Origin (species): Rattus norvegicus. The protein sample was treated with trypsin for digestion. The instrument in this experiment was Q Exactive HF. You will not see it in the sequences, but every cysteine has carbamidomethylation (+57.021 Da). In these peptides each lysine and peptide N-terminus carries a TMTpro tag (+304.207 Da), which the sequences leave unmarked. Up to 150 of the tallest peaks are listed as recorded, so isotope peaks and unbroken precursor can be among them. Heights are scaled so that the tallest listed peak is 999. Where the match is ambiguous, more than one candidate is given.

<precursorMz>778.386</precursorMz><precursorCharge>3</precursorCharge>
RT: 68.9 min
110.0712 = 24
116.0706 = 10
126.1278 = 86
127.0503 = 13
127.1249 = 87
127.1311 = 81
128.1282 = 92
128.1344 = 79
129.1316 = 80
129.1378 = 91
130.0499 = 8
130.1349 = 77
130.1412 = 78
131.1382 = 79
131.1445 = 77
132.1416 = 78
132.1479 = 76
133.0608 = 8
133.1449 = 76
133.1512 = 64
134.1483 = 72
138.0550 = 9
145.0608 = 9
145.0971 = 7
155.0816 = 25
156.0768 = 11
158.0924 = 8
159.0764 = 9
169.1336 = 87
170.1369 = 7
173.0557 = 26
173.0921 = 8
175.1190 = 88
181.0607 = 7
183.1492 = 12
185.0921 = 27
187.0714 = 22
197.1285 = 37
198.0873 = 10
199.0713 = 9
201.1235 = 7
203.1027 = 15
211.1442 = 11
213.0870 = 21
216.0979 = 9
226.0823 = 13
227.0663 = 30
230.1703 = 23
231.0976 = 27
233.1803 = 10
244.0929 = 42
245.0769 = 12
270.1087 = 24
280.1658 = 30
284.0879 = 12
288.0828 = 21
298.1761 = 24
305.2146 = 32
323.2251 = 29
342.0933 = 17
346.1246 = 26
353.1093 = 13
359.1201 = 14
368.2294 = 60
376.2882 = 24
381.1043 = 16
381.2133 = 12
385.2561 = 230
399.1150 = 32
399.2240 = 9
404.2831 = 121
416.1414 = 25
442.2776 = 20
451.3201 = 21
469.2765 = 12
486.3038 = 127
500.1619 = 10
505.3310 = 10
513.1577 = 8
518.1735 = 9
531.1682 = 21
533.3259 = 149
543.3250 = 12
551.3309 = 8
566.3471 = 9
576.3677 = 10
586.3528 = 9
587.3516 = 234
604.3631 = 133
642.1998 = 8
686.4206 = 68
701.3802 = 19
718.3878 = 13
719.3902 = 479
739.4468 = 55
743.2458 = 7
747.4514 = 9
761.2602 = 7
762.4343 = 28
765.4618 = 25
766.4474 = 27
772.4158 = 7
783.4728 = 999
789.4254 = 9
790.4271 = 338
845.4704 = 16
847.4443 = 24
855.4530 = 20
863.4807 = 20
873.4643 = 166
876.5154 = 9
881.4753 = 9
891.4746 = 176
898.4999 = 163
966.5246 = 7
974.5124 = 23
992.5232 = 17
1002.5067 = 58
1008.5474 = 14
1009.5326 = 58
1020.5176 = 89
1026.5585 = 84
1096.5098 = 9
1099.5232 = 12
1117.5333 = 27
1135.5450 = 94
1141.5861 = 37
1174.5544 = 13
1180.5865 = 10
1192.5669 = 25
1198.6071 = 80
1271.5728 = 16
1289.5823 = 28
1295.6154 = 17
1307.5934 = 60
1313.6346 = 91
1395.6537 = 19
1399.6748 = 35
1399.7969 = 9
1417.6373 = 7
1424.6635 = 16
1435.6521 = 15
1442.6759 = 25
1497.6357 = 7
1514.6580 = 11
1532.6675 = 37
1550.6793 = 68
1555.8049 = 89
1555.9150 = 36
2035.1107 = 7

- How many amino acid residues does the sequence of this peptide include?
  Number of residues: 19.

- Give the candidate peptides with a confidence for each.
  VEADATEN[Deamidated]GDQDPVTTPLR - secure

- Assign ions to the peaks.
  175.1190,y1 +R
385.2561,y3 +PL
486.3038,y4 +T
587.3516,y5 +T
686.4206,y6 +V
783.4728,y7 +P
898.4999,y8 +D
1026.5585,y9 +Q
1141.5861,y10 +D
1198.6071,y11 +G
1313.6346,y12 +N[Deamidated]
1442.6759,y13 +E
404.2831,b1 +V
533.3259,b2 +E
604.3631,b3 +A
719.3902,b4 +D
790.4271,b5 +A
891.4746,b6 +T
1020.5176,b7 +E
1135.5450,b8 +N[Deamidated]
1192.5669,b9 +G
1307.5934,b10 +D
1435.6521,b11 +Q
1550.6793,b12 +D
158.0924,y1-NH3
368.2294,y3-NH3
469.2765,y4-NH3
765.4618,y7-H2O
766.4474,y7-NH3
881.4753,y8-NH3
1008.5474,y9-H2O
1009.5326,y9-NH3
1180.5865,y11-H2O
1295.6154,y12-H2O
1424.6635,y13-H2O
586.3528,b3-H2O
701.3802,b4-H2O
772.4158,b5-H2O
873.4643,b6-H2O
1002.5067,b7-H2O
1117.5333,b8-H2O
1174.5544,b9-H2O
1289.5823,b10-H2O
1417.6373,b11-H2O
1532.6675,b12-H2O
376.2882,a1
505.3310,a2
576.3677,a3
762.4343,a5
863.4807,a6
992.5232,a7
145.0608,int(N[Deamidated]G-CO)
145.0971,int(AT-CO)
155.0816,int(AT-H2O)
159.0764,int(AD-CO)
169.1336,int(PV-CO)
173.0557,int(N[Deamidated]G)
173.0921,int(AT)
183.1492,int(PL-CO)
185.0921,int(DP-CO)
187.0714,int(AD)
197.1285,int(PV)
201.1235,int(VT)
203.1027,int(TT)
211.1442,int(PL)
213.0870,int(DP)
216.0979,int(DQ-CO)
227.0663,int(EN[Deamidated]-H2O)
231.0976,int(TE)
244.0929,int(DQ)
245.0769,int(EN[Deamidated])
280.1658,int(PVT-H2O)
288.0828,int(N[Deamidated]GD)
298.1761,int(PVT)
346.1246,int(TEN[Deamidated])
359.1201,int(DQD)
399.2240,int(PVTT)
416.1414,int(N[Deamidated]GDQ)
305.2146,tag ion
126.1278,tag reporter
127.1249,tag reporter
127.1311,tag reporter
128.1282,tag reporter
128.1344,tag reporter
129.1316,tag reporter
129.1378,tag reporter
130.1349,tag reporter
130.1412,tag reporter
131.1382,tag reporter
131.1445,tag reporter
132.1416,tag reporter
132.1479,tag reporter
133.1449,tag reporter
133.1512,tag reporter
134.1483,tag reporter
170.1369,int(PV-CO) isotope